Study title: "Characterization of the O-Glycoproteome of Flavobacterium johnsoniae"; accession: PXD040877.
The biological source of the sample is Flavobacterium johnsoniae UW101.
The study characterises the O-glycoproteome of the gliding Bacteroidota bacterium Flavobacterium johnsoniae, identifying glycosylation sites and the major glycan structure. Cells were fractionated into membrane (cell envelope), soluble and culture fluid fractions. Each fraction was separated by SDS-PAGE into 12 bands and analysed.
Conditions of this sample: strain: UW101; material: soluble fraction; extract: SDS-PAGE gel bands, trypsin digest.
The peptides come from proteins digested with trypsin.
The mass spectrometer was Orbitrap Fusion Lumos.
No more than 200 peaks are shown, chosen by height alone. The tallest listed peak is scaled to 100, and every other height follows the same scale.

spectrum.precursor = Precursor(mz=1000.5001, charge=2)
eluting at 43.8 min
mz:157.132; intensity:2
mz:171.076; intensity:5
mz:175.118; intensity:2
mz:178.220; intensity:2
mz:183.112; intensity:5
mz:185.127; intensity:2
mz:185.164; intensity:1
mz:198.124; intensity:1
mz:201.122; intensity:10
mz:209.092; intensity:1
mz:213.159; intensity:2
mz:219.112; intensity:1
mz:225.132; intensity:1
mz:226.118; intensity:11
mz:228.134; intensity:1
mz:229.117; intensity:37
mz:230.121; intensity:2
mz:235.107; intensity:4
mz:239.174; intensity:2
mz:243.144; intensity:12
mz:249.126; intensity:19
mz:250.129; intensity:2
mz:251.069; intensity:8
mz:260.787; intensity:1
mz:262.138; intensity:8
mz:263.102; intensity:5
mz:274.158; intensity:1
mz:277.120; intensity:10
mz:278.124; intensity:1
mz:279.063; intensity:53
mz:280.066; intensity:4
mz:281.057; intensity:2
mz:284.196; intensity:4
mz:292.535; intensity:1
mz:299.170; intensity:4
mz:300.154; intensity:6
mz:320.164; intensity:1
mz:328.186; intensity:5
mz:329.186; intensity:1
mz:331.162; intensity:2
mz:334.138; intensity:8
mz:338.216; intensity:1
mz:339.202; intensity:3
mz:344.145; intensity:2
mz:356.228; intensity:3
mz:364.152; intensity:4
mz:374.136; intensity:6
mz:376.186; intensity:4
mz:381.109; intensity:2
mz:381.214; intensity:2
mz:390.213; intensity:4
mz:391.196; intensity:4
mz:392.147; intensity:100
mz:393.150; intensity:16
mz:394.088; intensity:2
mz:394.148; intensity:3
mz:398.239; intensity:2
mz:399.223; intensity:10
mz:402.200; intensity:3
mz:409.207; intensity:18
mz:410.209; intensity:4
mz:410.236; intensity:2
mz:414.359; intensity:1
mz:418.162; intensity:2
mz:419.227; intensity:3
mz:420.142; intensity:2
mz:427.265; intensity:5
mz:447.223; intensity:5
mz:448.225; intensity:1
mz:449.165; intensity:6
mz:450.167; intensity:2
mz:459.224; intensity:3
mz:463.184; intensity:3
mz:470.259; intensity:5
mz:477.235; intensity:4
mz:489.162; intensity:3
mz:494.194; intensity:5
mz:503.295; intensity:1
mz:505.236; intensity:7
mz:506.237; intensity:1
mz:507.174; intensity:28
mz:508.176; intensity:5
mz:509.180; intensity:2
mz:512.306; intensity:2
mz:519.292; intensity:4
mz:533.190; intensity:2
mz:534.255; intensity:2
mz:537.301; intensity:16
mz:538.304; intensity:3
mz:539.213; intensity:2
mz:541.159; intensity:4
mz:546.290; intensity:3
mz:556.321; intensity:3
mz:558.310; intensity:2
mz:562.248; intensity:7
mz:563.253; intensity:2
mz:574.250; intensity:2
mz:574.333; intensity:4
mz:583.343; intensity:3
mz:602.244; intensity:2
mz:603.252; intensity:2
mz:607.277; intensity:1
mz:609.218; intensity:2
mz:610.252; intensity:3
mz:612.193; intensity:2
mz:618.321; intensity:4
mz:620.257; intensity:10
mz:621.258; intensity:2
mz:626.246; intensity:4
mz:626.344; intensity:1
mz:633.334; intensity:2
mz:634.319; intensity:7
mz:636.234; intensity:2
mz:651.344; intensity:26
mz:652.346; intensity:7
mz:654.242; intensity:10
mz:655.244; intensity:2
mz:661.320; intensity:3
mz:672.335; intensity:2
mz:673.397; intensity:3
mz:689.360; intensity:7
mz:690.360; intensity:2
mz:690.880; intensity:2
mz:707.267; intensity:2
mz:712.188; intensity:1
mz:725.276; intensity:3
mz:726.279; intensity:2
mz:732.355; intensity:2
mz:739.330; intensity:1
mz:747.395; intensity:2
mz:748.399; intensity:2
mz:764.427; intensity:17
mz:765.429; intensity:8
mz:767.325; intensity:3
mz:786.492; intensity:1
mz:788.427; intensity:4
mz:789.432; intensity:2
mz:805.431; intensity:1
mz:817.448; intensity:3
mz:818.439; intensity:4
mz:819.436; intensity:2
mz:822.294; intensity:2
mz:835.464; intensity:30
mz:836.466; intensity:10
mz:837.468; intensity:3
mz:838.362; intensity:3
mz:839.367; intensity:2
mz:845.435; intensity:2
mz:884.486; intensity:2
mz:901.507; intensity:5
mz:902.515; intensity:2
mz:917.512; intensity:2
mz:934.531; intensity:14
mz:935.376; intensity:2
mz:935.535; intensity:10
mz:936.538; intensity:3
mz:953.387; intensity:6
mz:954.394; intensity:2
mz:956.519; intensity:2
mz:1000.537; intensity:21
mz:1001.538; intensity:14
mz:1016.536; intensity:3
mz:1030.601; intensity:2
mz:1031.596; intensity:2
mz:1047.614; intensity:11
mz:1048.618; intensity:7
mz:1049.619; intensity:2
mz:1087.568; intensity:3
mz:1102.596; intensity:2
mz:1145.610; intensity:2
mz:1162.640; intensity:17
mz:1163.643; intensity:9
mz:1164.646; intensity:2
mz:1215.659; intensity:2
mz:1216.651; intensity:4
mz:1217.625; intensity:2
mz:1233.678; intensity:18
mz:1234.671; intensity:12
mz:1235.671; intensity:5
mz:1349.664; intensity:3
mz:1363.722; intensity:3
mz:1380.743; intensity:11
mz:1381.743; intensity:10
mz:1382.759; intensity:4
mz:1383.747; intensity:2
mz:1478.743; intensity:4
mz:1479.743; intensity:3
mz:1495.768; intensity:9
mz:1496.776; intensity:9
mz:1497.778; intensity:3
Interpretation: IDM[Dioxidation]LDFADLVALNKFDK [0.90]
Modified residues: dioxidation on M3; Molecular formula: C90H142N20O29S; Theoretical neutral mass: 1998.9972 Da; Precursor mass error: -5.8 ppm; Matched intensity: 76%; Bonds covered: 14 of 16; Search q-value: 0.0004; Protein match: Fused isobutyryl-CoA mutase (icmF, A5FHG1); Species: Flavobacterium johnsoniae; Residues whose order the peaks leave open: I1-D2, D16-K17
Assignments:
- 157.132: int AL-28
- 185.127: int AL
- 185.164: int LV-28
- 201.122: a2
- 213.159: int LV
- 219.112: int FA
- 228.134: int LN
- 229.117: b2
- 230.121: b2+i
- 235.107: int DF-28
- 243.144: int NK
- 249.126: int M[Dioxidation]L-28
- 250.129: int M[Dioxidation]L-28+i
- 251.069: int DM[Dioxidation]-28
- 262.138: y2
- 263.102: int DF
- 277.120: int M[Dioxidation]L
- 278.124: int M[Dioxidation]L+i
- 279.063: int DM[Dioxidation]
- 280.066: int DM[Dioxidation]+i
- 284.196: int LVA
- 299.170: int ALN
- 300.154: int ADL
- 328.186: int DLV
- 329.186: int DLV+i
- 334.138: int DFA
- 356.228: int LNK
- 364.152: a3
- 374.136: b3-18
- 376.186: int LDF
- 390.213: int NKF
- 391.196: y3-18
- 392.147: b3
- 393.150: b3+i
- 398.239: int VALN
- 399.223: int ADLV
- 409.207: y3
- 410.209: y3+i
- 427.265: int ALNK
- 447.223: int LDFA
- 448.225: int LDFA+i
- 449.165: int DFAD
- 450.167: int DFAD+i
- 503.295: int LNKF
- 505.236: int NKFD
- 506.237: int NKFD+i
- 507.174: int DM[Dioxidation]LD
- 508.176: int DM[Dioxidation]LD+i
- 509.180: int DM[Dioxidation]LD+2i
- 519.292: y4-18
- 537.301: y4
- 538.304: y4+i
- 539.213: int M[Dioxidation]LDF
- 602.244: b5-18
- 603.252: b5-18+i
- 620.257: b5
- 621.258: b5+i
- 633.334: y5-18
- 634.319: y5-17
- 651.344: y5
- 652.346: y5+i
- 690.880: y12^2
- 739.330: a6
- 747.395: y6-17
- 764.427: y6
- 765.429: y6+i
- 767.325: b6
- 817.448: y7-18
- 818.439: y7-17
- 819.436: y7-17+i
- 835.464: y7
- 836.466: y7+i
- 837.468: y7+2i
- 838.362: b7
- 839.367: b7+i
- 917.512: y8-17
- 934.531: y8
- 935.376: b8-18
- 935.535: y8+i
- 936.538: y8+2i
- 953.387: b8
- 954.394: b8+i
- 1047.614: y9
- 1048.618: y9+i
- 1049.619: y9+2i
- 1145.610: y10-17
- 1162.640: y10
- 1163.643: y10+i
- 1164.646: y10+2i
- 1215.659: y11-18
- 1216.651: y11-17
- 1233.678: y11
- 1234.671: y11+i
- 1235.671: y11+2i
- 1349.664: b12
- 1363.722: y12-17
- 1380.743: y12
- 1381.743: y12+i
- 1478.743: y13-17
- 1479.743: y13-17+i
- 1495.768: y13
- 1496.776: y13+i
- 1497.778: y13+2i